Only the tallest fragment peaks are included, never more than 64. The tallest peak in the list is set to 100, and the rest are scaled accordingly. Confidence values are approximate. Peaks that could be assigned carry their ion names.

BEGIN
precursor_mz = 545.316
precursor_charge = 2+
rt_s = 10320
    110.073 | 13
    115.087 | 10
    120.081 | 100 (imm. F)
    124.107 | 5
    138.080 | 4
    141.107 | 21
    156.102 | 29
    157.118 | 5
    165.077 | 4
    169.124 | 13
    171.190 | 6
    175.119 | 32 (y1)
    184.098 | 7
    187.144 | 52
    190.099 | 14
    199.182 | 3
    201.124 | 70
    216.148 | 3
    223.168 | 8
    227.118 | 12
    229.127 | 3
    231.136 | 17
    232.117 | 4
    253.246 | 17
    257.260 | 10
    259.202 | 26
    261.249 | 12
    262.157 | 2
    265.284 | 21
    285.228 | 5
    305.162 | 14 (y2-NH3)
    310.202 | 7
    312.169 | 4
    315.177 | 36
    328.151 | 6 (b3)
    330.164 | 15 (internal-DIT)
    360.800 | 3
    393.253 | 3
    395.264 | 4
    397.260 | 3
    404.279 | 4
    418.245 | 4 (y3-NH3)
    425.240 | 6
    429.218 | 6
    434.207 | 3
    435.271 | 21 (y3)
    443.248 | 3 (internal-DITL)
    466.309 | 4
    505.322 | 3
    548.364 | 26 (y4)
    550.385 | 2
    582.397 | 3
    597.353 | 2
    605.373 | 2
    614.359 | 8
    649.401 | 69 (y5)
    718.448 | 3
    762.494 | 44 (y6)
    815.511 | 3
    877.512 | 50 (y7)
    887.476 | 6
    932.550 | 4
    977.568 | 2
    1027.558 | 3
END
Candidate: [Acetyl]-AVDITLLFR (high, 99%)
Modified residues: acetylation on the N-terminus | Calculated monoisotopic mass: 1088.6230 Da | Explained intensity: 43% | Bond coverage: 6 of 8 | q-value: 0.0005 | Source protein: Syntaxin-18 (Stx18, G3GWE3) | Species: Cricetulus griseus | Precursor neutral mass: 1088.617 Da

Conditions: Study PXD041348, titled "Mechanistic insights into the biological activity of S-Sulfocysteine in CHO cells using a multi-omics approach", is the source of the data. Source organism: Cricetulus griseus. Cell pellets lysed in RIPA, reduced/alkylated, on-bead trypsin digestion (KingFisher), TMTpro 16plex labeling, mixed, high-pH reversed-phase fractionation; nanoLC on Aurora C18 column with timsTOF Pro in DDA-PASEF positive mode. Experimental condition: run type: fraction series; strain: CHO-K1 GS; material: cells; extract: tryptic peptides, high pH reversed-phase fraction; fraction: fraction 3. The digest was prepared with trypsin. Instrument: timsTOF Pro.